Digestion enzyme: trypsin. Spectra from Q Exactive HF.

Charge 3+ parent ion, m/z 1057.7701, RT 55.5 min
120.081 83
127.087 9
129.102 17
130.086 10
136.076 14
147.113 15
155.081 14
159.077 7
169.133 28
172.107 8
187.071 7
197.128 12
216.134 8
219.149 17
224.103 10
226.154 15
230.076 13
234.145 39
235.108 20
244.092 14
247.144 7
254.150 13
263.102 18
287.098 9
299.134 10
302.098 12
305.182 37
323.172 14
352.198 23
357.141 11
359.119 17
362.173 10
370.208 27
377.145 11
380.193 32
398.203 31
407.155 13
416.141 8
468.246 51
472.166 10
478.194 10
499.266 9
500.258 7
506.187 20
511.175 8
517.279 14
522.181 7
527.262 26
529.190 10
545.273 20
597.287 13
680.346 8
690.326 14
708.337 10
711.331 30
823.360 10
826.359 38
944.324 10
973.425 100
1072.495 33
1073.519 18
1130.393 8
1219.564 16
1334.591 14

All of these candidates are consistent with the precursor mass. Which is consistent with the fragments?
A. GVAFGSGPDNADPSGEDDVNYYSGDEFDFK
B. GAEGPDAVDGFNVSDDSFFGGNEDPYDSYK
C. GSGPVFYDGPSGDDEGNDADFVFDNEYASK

Answer: C (GSGPVFYDGPSGDDEGNDADFVFDNEYASK). b and y ion matches: 2 for A, 1 for B and 16 for C.

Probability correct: 0.99
Fragment ions:
ion	m/z
y8+	973.425
imm(F)	120.081
y4+	468.246
y2+	234.145
y7+	826.359
y3+	305.182
y9+	1072.495
b5-H2O+	380.193
b5+	398.203
y6+	711.331
internal PV-CO	169.133
a5+	370.208
b6-H2O+	527.262
internal FDNE	506.187
b6+	545.273
internal YA	235.108
internal DF	263.102
y1-H2O+	129.102
internal DNE	359.119
internal VF-CO	219.149
y10+	1219.564
y1+	147.113
internal GP	155.081
internal NE	244.092
b7-H2O+	690.326
a6+	517.279
imm(Y)	136.076
y11+	1334.591
internal ND	230.076
internal NEY	407.155
internal GPV	254.150
y5+	597.287
internal DEG	302.098
internal PV	197.128
internal FDN	377.145
internal DGPS	357.141
internal PSGDD	472.166
b8+	823.360
internal NEYA	478.194
b4+	299.134
internal DFV	362.173
y1-NH3+	130.086
b7+	708.337
internal GND	287.098
internal GP-CO	127.087
y2-H2O+	216.134
internal DEGN	416.141
internal EG	187.071
internal AS	159.077
internal VF	247.144
internal DNEY	522.181